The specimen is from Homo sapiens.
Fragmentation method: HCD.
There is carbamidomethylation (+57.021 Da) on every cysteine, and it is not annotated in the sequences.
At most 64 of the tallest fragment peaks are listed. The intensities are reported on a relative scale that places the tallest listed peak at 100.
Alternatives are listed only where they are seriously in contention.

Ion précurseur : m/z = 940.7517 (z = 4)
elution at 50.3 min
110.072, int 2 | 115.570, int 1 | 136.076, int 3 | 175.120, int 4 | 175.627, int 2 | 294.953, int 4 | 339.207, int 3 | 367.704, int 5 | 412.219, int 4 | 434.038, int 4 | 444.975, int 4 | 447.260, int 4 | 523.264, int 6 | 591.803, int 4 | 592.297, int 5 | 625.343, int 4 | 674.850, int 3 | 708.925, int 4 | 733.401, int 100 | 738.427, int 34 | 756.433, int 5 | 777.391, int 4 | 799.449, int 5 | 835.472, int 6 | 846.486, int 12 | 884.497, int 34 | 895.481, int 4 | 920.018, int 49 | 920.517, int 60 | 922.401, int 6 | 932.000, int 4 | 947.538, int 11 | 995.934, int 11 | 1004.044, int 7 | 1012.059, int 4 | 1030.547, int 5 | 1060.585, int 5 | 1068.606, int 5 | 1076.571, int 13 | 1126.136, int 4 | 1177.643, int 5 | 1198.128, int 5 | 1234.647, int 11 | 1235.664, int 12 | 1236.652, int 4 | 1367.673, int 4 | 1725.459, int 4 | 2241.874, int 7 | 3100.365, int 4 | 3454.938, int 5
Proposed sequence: RNPSVAIPPLTHNLSAVAPSINSGMGTETIPIQGYR picked at isotope +1
ID confidence: high, 85%
Runners-up: RNPSVAIPPLTHNLSAVAPSIN[Deamidated]SGMGTETIPIQGYR (very low, 5%)
Mods: none
Chemical formula: C164H268N48O51S
Theoretical neutral mass: 3757.9574 Da
Matched intensity: 72%
Bond coverage: 15 of 35
Taxon: Homo sapiens
Measured neutral mass: 3758.978 Da (M+1 peak)
Order not shown by the fragments: R1-A6, P9-S15, A16-V17, P19-S20, N22-M25, G26-T27, P31-I32, Q33-Y35
Peak assignments for the leading candidate:
m/z 175.120: y1
m/z 523.264: y4
m/z 733.401: y6
m/z 846.486: y7
m/z 947.538: y8
m/z 1076.571: y9
m/z 1234.647: y11
m/z 625.343: b6
m/z 738.427: b7
m/z 835.472: b8
m/z 799.449: b15^2+
m/z 884.497: b17^2+
m/z 920.018: b18^2+
m/z 1012.059: b20^2+
m/z 1068.606: b21^2+
m/z 339.207: int. PIQ
m/z 412.219: int. PSIN
m/z 110.072: H immonium
m/z 136.076: Y immonium
m/z 920.517: b18^2+ isotope